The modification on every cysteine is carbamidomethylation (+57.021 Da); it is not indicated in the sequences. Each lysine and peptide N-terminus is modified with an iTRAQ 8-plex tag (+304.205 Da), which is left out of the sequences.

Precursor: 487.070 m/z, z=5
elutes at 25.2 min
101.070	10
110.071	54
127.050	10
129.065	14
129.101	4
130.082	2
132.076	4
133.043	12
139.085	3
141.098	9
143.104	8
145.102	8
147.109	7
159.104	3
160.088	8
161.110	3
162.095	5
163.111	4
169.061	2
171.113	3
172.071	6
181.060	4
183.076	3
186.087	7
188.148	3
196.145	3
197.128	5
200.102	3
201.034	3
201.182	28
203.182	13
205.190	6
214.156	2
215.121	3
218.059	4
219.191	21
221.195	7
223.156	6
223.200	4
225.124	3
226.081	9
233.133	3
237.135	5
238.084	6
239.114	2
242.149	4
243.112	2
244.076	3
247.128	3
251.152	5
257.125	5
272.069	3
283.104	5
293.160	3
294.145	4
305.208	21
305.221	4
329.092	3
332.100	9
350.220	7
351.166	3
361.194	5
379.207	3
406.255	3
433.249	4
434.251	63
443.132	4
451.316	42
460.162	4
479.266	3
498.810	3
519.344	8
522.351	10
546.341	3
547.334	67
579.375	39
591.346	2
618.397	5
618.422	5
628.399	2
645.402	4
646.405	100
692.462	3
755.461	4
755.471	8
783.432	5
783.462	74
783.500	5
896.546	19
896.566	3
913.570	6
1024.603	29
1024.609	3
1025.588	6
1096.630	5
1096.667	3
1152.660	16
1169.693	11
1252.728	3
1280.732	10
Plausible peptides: {"EIVHIQAGQCGNQIGAK": "50%", "EIVHLQAGQCGNQIGAK": "50%"}
Mass alone cannot separate the I and L versions.
Observed mass: 2430.314 Da
Peak assignments (top candidate): 451.316 is y1, 522.351 is y2, 579.375 is y3, 692.462 is y4, 434.251 is b1, 547.334 is b2, 646.405 is b3, 783.462 is b4, 896.546 is b5, 1024.609 is b6, 1152.660 is b8, 1280.732 is b9, 628.399 is b3-H2O, 406.255 is a1, 519.344 is a2, 755.471 is a4, 1252.728 is a9, 129.065 is internal AG, 171.113 is internal IG, 172.071 is internal GN, 186.087 is internal GQ, 200.102 is internal QA, 214.156 is internal IQ-CO, 218.059 is internal CG, 237.135 is internal VH, 242.149 is internal IQ, 257.125 is internal QAG, 332.100 is internal CGN, 379.207 is internal HIQ, 101.070 is Imm-Q, 110.071 is Imm-H, 133.043 is Imm-C(cam)

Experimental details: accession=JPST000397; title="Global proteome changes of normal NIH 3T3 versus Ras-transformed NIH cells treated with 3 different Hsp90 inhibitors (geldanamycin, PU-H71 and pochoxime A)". This one is from Mus musculus. Sample conditions: material: cultured fibroblast cells; time: 24 h treatment; medium: DMEM with 10% fetal bovine serum; mixed in run: normal NIH-3T3 and Ras-transformed NIH-3T3 cells treated with vehicle (DMSO), geldanamycin, PU-H71 or pochoxime A. Digestion was done with trypsin. Mass spectrometer used: TripleTOF 5600.